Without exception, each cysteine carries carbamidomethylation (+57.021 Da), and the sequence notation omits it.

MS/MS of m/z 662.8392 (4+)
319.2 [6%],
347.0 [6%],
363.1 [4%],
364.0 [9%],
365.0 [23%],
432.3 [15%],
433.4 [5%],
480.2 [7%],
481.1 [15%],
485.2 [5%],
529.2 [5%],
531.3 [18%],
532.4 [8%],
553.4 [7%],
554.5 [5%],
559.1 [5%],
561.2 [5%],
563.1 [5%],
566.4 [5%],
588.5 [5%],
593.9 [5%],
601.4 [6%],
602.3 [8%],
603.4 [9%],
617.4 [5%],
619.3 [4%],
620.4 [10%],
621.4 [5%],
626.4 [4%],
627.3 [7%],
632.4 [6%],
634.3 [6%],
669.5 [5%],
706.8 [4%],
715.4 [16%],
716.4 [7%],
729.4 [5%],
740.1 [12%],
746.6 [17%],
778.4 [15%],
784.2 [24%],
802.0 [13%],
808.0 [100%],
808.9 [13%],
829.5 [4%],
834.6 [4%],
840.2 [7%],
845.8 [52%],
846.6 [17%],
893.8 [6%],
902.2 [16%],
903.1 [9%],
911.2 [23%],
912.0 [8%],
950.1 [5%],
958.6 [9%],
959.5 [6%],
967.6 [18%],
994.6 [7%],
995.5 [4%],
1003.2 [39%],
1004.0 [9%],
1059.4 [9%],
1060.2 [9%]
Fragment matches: y15^2 (808.0), y23^3 (845.8), b18^2 (1003.2), b16^2 (911.2), y5 (531.3), b17^2 (967.6), y7 (715.4), y4 (432.3), b20^3 or y20-H2O^3 (740.1), b17-H2O^2 (958.6), b19^2 (1059.4), y5 isotope (532.4), y7 isotope (716.4), y3 (319.2), y4 isotope (433.4), y6-H2O (626.4)
Peptide matches:
#1 IN(+0.98)ALNEHQLSTHDMNTLALVIDGK	weak
#2 INALN(+0.98)EHQLSTHDMNTLALVIDGK	very weak
#3 INALNEHQ(+0.98)LSTHDMNTLALVIDGK	very weak
#4 INALNEHQLSTHDMN(+0.98)TLALVIDGK	very weak
The fragments leave the site open.
Species: Saccharomyces cerevisiae | Precursor neutral mass: 2647.328 Da

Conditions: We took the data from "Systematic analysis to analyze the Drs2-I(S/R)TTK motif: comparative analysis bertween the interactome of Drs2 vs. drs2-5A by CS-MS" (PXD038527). In terms of species, the sample is from Saccharomyces cerevisiae. Sample details: material: cells; treatment: DSSO crosslinking 2.5 mM; extract: GFP-Trap pull-down. Protein digestion was performed with trypsin. Fragmentation: CID; instrument: LTQ Orbitrap Velos. Fragment masses are of low resolution, good to about 0.5 m/z.